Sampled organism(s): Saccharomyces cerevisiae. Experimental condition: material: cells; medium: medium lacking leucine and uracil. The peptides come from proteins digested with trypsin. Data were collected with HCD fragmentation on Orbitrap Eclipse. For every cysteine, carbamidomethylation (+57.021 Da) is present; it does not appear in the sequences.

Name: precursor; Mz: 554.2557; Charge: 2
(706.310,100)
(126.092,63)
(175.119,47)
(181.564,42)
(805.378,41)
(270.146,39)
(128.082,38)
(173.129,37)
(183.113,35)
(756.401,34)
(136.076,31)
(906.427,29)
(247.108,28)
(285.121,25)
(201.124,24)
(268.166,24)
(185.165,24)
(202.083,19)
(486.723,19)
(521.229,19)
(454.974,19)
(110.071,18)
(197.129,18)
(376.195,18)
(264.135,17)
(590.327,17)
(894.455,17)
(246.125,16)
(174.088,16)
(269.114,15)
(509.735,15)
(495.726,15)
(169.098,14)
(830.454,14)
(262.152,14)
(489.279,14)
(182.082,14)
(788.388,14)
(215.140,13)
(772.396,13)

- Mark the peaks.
  175.12 -> y1; 521.23 -> y3; 706.31 -> y5; 805.38 -> y6; 906.43 -> y7; 202.08 -> b2; 285.12 -> b3-18; 174.09 -> a2

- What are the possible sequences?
  NSTVGQWCR
How sure: 99%

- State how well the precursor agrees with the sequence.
  theoretical_mz=554.2536; error=+3.7 ppm.

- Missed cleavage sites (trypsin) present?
  Count: 0.

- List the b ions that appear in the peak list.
  b2.